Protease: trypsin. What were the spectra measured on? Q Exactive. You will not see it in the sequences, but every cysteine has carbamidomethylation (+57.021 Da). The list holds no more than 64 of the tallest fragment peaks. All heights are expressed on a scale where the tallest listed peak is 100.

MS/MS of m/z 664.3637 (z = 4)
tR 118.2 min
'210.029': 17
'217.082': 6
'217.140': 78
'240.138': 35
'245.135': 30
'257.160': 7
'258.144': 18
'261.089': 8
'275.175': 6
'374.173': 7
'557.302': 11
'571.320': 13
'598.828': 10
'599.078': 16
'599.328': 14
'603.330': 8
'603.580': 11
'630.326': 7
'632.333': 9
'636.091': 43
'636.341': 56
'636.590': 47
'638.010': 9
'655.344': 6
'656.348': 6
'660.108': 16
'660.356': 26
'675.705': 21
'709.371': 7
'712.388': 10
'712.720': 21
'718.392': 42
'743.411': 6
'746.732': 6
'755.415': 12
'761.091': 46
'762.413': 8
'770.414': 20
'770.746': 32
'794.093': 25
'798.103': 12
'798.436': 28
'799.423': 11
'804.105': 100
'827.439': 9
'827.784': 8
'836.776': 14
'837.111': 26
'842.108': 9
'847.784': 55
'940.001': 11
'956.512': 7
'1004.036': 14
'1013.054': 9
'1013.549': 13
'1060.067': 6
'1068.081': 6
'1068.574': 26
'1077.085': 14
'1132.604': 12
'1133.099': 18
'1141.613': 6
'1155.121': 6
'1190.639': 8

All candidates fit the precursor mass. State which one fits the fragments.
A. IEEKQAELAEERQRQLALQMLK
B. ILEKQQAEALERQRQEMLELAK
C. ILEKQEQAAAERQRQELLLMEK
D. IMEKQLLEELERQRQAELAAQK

D: IMEKQLLEELERQRQAELAAQK. Matching the b and y ions to the spectrum gives 6 for A, 2 for B, 4 for C and 19 for D.

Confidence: 99%
Peak identities:
y2-H2O: 257.160
y2-NH3: 258.144
ME internal: 261.089
b3: 374.173
y14(3+): 557.302
y20(4+): 603.330
y20(4+)+i: 603.580
b5: 630.326
y21(4+): 636.091
y21(4+)+i: 636.341
y21(4+)+2i: 636.590
y16(3+): 638.010
prec-NH3(4+): 660.108
prec-NH3(4+)+i: 660.356
y17(3+): 675.705
y18(3+): 718.392
b6: 743.411
b18(3+): 746.732
y19(3+): 761.091
y13-NH3(2+): 762.413
b19(3+): 770.414
b19(3+)+i: 770.746
b20(3+): 794.093
y20(3+): 804.105
b21(3+): 836.776
b21(3+)+i: 837.111
y21(3+): 847.784
y16(2+): 956.512
y17(2+): 1013.054
y17(2+)+i: 1013.549
y18-H2O(2+): 1068.081
y18-NH3(2+): 1068.574
y18(2+): 1077.085
b19(2+): 1155.121
b20(2+): 1190.639